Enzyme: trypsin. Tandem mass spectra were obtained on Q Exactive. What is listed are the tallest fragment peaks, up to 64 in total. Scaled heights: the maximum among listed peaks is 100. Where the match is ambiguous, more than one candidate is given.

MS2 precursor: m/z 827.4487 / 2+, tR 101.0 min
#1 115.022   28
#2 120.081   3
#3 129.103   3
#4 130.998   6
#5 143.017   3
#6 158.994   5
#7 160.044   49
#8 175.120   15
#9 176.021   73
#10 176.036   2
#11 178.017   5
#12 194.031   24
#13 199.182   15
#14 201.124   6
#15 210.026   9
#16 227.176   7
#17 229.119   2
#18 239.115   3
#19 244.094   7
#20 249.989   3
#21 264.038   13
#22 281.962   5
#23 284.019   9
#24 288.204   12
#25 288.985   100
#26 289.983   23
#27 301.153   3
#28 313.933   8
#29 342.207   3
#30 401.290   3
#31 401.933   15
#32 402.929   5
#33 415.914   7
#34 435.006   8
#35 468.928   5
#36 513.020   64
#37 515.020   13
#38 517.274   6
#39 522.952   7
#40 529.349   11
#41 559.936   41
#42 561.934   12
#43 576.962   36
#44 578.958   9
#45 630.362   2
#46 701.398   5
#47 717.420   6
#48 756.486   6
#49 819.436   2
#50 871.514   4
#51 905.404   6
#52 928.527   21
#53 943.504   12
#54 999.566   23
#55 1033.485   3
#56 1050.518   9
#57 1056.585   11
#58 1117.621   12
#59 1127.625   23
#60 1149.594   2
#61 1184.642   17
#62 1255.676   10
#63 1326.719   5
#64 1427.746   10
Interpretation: LLDQGQAGDNIGALIR - medium, 75%; or LLDQGQAGDNIGALLR - very low, 20%
The sequence fits with Ile and with Leu.
Measured neutral mass: 1652.883 Da
Peaks accounted for for the leading candidate:
175.120  y1
199.182  a2
227.176  b2
288.204  y2
342.207  b3
401.290  y3
529.349  y5
756.486  y7
871.514  y8
928.527  y9
999.566  y10
1127.625  y11
1184.642  y12
1427.746  y14
Further peaks fit a co-eluting peptide: AGVTAQALNQAINDIR/2 at m/z 827.95, with y4 517.274, y5 630.362, y6 701.398, y8 943.504, y9 1056.585, y12 1326.719